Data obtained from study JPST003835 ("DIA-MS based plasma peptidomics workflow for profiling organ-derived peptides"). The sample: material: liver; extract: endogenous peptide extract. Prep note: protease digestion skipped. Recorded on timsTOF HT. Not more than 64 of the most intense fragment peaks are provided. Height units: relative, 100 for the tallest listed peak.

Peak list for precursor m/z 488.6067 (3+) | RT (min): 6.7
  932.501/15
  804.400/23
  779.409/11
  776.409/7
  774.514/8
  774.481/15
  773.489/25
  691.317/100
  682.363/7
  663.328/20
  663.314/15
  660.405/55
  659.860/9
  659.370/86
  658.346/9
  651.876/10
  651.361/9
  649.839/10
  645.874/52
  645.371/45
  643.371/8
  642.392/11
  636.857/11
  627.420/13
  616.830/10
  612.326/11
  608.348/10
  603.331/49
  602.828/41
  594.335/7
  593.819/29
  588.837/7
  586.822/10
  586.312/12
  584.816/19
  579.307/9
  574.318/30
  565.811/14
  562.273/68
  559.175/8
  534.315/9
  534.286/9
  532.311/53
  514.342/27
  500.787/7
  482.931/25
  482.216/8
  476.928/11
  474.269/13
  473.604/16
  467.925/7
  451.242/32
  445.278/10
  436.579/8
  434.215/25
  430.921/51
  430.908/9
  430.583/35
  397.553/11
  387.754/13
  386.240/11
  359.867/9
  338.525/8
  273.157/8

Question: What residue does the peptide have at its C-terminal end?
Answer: Glutamine, written Q.

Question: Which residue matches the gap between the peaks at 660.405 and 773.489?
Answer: The two peaks differ by 113.084; this matches leucine or isoleucine (L/I), residue mass 113.084.

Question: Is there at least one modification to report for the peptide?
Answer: No, none.

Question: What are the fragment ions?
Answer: 273.157 (internal SKG), 386.240 (internal SKGI), 434.215 (b3+), 445.278 (y4+), 482.931 (precursor-NH3+++), 532.311 (y5+), 562.273 (b4+), 574.318 (b9++), 593.819 (b10-H2O++), 602.828 (b10++), 603.331 (b10++ M+1), 642.392 (y6-H2O+), 643.371 (y6-NH3+), 659.370 (b11++), 660.405 (y6+), 691.317 (b5+), 773.489 (y7+), 776.409 (a6+), 804.400 (b6+), 932.501 (b7+)

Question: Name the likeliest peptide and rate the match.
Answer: RYNQELKSKGIQ (prob. 99%)

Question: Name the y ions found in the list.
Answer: y4, y5, y6 and y7.